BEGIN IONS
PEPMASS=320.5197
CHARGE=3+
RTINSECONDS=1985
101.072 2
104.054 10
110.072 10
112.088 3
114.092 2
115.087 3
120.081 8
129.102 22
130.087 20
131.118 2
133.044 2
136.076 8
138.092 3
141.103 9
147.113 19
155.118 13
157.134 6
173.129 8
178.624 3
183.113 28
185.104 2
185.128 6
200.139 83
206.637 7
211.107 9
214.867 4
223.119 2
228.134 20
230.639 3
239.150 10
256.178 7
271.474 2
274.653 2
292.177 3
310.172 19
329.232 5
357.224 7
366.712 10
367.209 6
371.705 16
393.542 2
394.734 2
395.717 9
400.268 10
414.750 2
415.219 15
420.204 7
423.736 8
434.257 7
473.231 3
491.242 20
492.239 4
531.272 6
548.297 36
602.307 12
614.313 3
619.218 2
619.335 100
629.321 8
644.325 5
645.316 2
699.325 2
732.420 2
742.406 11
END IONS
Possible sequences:
1. INIANMRK	0.99
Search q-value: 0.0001; Precursor neutral mass: 958.537 Da; Order taken from the database: M6-R7
Marked peaks:
| m/z | ion |
|---|---|
| 147.113 | y1 |
| 434.257 | y3 |
| 548.297 | y4 |
| 274.653 | y4^2+ |
| 619.335 | y5 |
| 310.172 | y5^2+ |
| 732.420 | y6 |
| 366.712 | y6^2+ |
| 423.736 | y7^2+ |
| 228.134 | b2 |
| 129.102 | y1-H2O |
| 130.087 | y1-NH3 |
| 531.272 | y4-NH3 |
| 602.307 | y5-NH3 |
| 415.219 | y7-NH3^2+ |
| 211.107 | b2-NH3 |
| 200.139 | a2 |
| 157.134 | int IA-CO |
| 185.128 | int IA |
| 473.231 | int ANMR |
| 104.054 | imm. M |
| 112.088 | imm. R-NH3 |

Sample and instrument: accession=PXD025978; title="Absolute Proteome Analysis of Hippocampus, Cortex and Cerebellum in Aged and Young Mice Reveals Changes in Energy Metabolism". Source organism: Mus musculus. Recorded for this sample: strain: C57BL/10J; extract: SDS lysate, MED FASP LysC and trypsin digest. enzyme=trypsin. For these measurements the instrument was Q Exactive HF and fragmentation was done by HCD.